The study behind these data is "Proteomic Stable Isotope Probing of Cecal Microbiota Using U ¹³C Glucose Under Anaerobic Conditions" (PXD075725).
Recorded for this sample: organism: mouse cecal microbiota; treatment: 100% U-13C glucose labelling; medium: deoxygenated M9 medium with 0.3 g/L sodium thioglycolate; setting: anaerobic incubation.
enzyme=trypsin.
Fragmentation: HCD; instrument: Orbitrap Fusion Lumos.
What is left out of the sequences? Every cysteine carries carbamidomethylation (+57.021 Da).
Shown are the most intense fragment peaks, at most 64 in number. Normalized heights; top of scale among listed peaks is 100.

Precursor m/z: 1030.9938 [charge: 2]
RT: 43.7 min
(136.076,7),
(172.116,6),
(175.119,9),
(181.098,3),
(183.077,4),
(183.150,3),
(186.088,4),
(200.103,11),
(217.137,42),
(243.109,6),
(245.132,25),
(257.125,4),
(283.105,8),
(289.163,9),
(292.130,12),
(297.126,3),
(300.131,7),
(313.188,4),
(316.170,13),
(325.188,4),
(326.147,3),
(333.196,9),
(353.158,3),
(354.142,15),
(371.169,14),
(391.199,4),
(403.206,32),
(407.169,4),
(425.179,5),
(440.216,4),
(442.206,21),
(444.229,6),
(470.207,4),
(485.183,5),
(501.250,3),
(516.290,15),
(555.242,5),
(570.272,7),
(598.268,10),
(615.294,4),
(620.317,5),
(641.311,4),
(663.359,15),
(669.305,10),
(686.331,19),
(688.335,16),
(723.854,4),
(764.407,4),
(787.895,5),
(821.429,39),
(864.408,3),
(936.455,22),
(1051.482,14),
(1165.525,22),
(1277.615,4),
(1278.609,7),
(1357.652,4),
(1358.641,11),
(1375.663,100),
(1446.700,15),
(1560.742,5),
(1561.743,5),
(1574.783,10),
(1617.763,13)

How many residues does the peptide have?
19 residues long.

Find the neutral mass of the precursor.
2059.973 Da, found by subtracting 1.00728 from the m/z and multiplying the difference by 2.

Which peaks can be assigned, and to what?
y1 at 175.119; y2 at 289.163; y3 at 403.206; y4 at 516.290; y5 at 663.359; y6 at 764.407; y7 at 821.429; y8 at 936.455; y9 at 1051.482; y10 at 1165.525; y11 at 1278.609; y12 at 1375.663; y12 2+ at 688.335; y13 at 1446.700; y13 2+ at 723.854; y14 at 1560.742; y15 at 1617.763; b2 at 245.132; b3 at 316.170; b4 at 444.229; b5 at 501.250; b6 at 615.294; b7 at 686.331; y12-H2O at 1357.652; y12-NH3 at 1358.641; y16-H2O 2+ at 864.408; b6-NH3 at 598.268; b7-NH3 at 669.305; a2 at 217.137; int(QG) at 186.088; int(AQ) at 200.103; int(GNA) at 243.109; int(AQG) at 257.125; int(QGN) at 300.131; int(IAQ) at 313.188; int(PLN) at 325.188; int(AQGN) at 371.169; int(PLND) at 440.216; int(PLNDD) at 555.242; y14 isotope at 1561.743

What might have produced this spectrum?
MIAQGNAPLNDDGTFINNR
Estimated probability: 99%

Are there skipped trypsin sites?
Count: 0.

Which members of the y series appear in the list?
y1, y2, y3, y4, y5, y6, y7, y8, y9, y10, y11, y12, y13, y14 and y15.